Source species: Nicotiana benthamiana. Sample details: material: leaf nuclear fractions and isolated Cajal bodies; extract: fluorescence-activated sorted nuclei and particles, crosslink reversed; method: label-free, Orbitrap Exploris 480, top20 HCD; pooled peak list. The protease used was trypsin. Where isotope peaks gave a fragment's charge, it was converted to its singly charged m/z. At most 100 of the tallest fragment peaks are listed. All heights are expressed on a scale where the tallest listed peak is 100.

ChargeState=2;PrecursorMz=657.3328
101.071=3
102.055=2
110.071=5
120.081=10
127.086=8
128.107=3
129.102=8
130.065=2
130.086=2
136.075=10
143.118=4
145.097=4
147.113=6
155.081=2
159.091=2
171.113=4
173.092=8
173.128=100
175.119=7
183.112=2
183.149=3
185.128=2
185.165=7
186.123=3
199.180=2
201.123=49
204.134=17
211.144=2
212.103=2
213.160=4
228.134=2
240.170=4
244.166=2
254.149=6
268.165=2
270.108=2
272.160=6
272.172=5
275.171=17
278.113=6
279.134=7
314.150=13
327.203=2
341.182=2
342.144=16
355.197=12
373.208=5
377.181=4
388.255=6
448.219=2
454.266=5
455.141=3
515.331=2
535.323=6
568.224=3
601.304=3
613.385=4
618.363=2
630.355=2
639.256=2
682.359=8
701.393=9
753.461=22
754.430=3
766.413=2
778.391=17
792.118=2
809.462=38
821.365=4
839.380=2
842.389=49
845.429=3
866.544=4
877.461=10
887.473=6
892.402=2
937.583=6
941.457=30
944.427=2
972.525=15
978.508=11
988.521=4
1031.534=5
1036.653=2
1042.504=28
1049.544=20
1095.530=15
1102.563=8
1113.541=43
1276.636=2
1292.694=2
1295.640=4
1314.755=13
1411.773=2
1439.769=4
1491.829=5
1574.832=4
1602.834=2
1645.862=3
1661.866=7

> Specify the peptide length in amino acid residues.
12 amino acid residues.

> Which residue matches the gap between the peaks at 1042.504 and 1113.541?
Taking the difference yields 71.037, in agreement with alanine (A), residue mass 71.037.

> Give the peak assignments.
y1 +K at 147.113 | y2 +G at 204.134 | y3 +A at 275.171 | y4 +L at 388.255 | y5 +F at 535.323 | y6 +M[Oxidation] at 682.359 | y7 +C[Carbamidomethyl] at 842.389 | y8 +V at 941.457 | y9 +T at 1042.504 | y10 +A at 1113.541 | b2 +SI at 201.123 | b3 +A at 272.160 | b4 +T at 373.208 | y1-H2O at 129.102 | y1-NH3 at 130.086 | y2-H2O at 186.123 | y6-CH4SO at 618.363 | y7-CH4SO at 778.391 | y8-CH4SO at 877.461 | y9-CH4SO at 978.508 | y10-CH4SO at 1049.544 | y10-H2O at 1095.530 | b2-H2O at 183.112 | b3-H2O at 254.149 | b4-H2O at 355.197 | b5-H2O at 454.266 | a2 at 173.128 | a3 at 244.166 | internal AT-CO at 145.097 | internal AT-H2O at 155.081 | internal AT at 173.092 | internal IA at 185.128 | internal C[Carbamidomethyl]M[Oxidation]F at 455.141 | internal C[Carbamidomethyl]M[Oxidation]FL at 568.224 | immonium F at 120.081

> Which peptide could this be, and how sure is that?
SIATVC[Carbamidomethyl]M[Oxidation]FLAGK
Reliability: 99%
Next best: -

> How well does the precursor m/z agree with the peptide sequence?
That is an error of -0.7 ppm, since the calculated m/z is 657.3332.

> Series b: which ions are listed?
b2, b3 and b4.

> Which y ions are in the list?
y1, y2, y3, y4, y5, y6, y7, y8, y9 and y10.